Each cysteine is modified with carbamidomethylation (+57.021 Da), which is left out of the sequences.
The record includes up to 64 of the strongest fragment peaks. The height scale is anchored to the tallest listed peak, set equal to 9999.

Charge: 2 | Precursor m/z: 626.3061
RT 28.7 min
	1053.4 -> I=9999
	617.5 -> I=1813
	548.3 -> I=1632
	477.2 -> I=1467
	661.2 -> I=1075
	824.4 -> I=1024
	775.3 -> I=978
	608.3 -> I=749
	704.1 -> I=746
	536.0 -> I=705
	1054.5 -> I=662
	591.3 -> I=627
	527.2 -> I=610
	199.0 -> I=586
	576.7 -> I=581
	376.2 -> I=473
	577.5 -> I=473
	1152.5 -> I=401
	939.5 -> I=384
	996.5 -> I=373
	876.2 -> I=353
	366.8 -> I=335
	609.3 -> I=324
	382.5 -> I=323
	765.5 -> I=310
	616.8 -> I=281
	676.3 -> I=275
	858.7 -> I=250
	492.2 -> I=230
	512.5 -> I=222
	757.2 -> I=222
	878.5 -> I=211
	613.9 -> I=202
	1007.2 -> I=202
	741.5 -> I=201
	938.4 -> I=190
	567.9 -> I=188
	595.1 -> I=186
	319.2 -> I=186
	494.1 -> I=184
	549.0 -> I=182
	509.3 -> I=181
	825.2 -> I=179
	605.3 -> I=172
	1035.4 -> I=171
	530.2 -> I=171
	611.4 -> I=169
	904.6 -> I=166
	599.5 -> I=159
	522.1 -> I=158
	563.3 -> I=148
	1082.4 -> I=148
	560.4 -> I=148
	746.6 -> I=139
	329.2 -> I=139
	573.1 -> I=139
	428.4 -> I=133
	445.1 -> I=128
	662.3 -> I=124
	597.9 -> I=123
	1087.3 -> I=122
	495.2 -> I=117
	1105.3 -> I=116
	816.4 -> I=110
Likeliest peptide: VVGGDYLATGHY
Reliability: high
Alternatives: none
Modified residues: none
Error: +3.6 ppm
Matched intensity: 69%
Bonds covered: 9 of 11
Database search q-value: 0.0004
Residues whose order the peaks leave open: G10-Y12
Labelled peaks: 376.2 y3, 477.2 y4, 548.3 y5, 661.2 y6, 824.4 y7, 939.5 y8, 996.5 y9, 1053.4 y10, 527.2 y10(2+), 1152.5 y11, 576.7 y11(2+), 199.0 b2, 591.3 b6, 775.3 b8, 676.3 a7, 617.5 p-18(2+), 662.3 y6 M+1, 825.2 y7 M+1, 1054.5 y10 M+1

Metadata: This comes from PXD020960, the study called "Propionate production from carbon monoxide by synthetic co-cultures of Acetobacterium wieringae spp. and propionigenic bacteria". Organisms in this study: Acetobacterium wieringae and Anaerotignum neopropionicum DSM 3847. Sample conditions: strain: Acetobacterium wieringae strain JM + Anaerotignum neopropionicum DSM 3847; material: cell pellet; treatment: carbon monoxide with 20 mM acetate; medium: basal medium with 1 mM formate, 0.1 g/L yeast extract, 20 mM acetate, CO/N2/CO2 (50:30:20) headspace; time: day 15; extract: SDS lysate, in-gel trypsin digest; fraction: gel slice 3. Enzymatic digestion was performed using trypsin. Setup: LTQ Orbitrap, CID. Fragment masses are of low resolution, good to about 0.5 m/z.